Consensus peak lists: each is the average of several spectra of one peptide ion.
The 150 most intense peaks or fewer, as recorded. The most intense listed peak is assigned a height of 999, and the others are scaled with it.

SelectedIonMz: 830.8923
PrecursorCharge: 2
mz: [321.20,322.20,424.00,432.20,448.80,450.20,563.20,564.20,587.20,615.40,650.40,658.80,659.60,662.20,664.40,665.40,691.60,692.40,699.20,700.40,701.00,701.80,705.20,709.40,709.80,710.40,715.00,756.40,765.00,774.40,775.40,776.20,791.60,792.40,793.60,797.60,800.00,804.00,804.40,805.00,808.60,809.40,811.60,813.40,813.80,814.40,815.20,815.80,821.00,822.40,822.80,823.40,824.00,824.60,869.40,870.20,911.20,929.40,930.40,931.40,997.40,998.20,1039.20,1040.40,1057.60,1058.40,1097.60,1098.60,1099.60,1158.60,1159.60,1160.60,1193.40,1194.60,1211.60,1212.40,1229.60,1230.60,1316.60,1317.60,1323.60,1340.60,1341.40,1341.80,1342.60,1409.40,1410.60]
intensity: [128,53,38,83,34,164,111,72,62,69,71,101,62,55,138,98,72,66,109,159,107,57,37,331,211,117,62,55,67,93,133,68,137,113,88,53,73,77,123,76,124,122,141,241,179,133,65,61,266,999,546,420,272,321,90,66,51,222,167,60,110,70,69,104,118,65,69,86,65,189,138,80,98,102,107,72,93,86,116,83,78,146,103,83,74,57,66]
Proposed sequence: NETSATQHQTIESSK
Match probability: 0.99
PTMs: none
Intensity explained: 39%
Cleavages seen: 11 of 14
Order not fixed by the main ion series: N1-E2, S13-K15
Annotated peaks:
p-17(2+): 822.80
y13(2+): 709.40
y8: 929.40
y10: 1158.60
y8 M+1: 930.40
y4: 450.20
b12: 1340.60
y10 M+1: 1159.60
y6: 664.40
y7-17: 775.40
y3: 321.20
y9: 1057.60
y12: 1316.60
y7: 792.40
y5: 563.20
b9: 997.40
b11: 1211.60
b12 M+1: 1341.40
b11-17: 1194.60
y12(2+): 658.80
y11: 1229.60
b8: 869.40
b10: 1098.60
y11 M+1: 1230.60
b4: 432.20
y12 M+1: 1317.60
b12-17: 1323.60
b11 M+1: 1212.40
y11(2+): 615.40
b13-17: 1410.60
y9 M+1: 1058.40
b10 M+1: 1099.60
b6-17: 587.20

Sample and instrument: Sample: Danio rerio. Fragmentation by CID. MS2 resolution: low (0.5 m/z tolerance).